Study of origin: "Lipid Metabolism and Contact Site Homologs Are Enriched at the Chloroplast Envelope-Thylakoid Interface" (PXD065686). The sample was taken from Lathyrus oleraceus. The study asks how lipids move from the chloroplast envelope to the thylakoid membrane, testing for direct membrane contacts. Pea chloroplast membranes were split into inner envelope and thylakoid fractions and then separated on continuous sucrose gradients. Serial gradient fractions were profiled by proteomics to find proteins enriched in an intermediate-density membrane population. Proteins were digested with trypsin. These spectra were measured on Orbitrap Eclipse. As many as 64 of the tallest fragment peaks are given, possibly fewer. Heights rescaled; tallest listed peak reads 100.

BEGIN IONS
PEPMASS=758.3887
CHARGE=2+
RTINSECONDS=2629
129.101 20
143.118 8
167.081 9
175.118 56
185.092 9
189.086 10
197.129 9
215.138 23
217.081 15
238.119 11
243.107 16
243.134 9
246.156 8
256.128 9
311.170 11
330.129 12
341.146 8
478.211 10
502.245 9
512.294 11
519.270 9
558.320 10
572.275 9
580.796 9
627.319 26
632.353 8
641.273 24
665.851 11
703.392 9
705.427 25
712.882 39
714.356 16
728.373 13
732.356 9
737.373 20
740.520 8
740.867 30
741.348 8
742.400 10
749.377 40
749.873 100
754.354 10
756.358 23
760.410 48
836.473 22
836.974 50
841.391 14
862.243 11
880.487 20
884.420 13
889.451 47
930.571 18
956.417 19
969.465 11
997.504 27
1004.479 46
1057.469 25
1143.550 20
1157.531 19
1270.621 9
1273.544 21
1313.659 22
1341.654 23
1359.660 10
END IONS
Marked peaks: 175.12 (y1 +R), 246.16 (y2 +A), 519.27 (y4 +C(+57.02)L), 632.35 (y5 +L), 703.39 (y6 +A), 760.41 (y7 +G), 889.45 (y8 +E), 1004.48 (y9 +D), 580.80 (y10(2+) +R), 665.85 (y12(2+) +GL), 243.11 (b3 +ANG), 512.29 (b5 +LR), 627.32 (b6 +D), 756.36 (b7 +E), 884.42 (b9 +GA), 997.50 (b10 +L), 1157.53 (b11 +C(+57.02)), 1270.62 (b12 +L), 1341.65 (b13 +A), 502.25 (y4-NH3), 1143.55 (y10-NH3), 572.28 (y10-NH3(2+)), 1313.66 (y12-NH3), 714.36 (y13-NH3(2+)), 749.38 (precursor-H2O(2+)), 749.87 (precursor-NH3(2+))
Sequences that fit:
  ANGLRDEGALC(+57.02)LAR (prob. 99%)
Intensity explained: 51%
Backbone bonds with an ion: 12 of 13
Taxon: Pisum sativum
Measured neutral mass: 1514.763 Da